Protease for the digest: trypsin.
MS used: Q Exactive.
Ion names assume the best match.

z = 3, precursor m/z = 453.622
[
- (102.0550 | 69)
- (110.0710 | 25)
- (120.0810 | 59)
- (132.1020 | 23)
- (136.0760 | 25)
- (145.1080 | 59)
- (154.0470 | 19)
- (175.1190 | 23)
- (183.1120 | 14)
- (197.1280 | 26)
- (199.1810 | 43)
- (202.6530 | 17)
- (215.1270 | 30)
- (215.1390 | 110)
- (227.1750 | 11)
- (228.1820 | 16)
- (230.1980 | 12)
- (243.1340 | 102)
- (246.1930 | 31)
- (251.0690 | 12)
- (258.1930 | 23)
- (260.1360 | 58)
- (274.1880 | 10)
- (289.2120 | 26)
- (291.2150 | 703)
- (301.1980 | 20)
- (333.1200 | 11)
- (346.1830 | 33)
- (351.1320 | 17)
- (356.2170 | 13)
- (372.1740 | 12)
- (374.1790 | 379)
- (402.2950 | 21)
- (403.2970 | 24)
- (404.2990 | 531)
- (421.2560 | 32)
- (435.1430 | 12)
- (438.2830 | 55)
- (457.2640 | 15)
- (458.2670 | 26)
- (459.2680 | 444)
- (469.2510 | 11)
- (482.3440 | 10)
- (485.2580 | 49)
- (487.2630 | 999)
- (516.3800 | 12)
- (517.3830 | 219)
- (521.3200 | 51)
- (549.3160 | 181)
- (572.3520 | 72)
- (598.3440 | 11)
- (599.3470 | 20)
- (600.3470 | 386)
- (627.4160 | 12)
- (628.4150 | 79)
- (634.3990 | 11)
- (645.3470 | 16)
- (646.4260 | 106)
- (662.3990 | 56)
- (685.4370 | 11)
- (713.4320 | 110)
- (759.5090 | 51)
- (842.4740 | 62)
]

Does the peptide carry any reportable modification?
Yes, it is modified: an iTRAQ 4-plex tag on the N-terminus and an iTRAQ 4-plex tag on K9.

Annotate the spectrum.
291.2150	y_1
404.2990	y_2
202.6530	y_2^2
517.3830	y_3
646.4260	y_4
759.5090	y_5
260.1360	b_1
374.1790	b_2
487.2630	b_3
600.3470	b_4
713.4320	b_5
842.4740	b_6
274.1880	y_1-NH3
628.4150	y_4-H2O
469.2510	b_3-H2O
346.1830	a_2
459.2680	a_3
572.3520	a_4
685.4370	a_5
199.1810	internal LI-CO
215.1390	internal LE-CO
227.1750	internal LI
243.1340	internal LE
356.2170	internal ILE
102.0550	imm. E
145.1080	tag ion

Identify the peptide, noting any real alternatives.
(itraq4)-DNLILELLK(itraq4)
Certainty: firm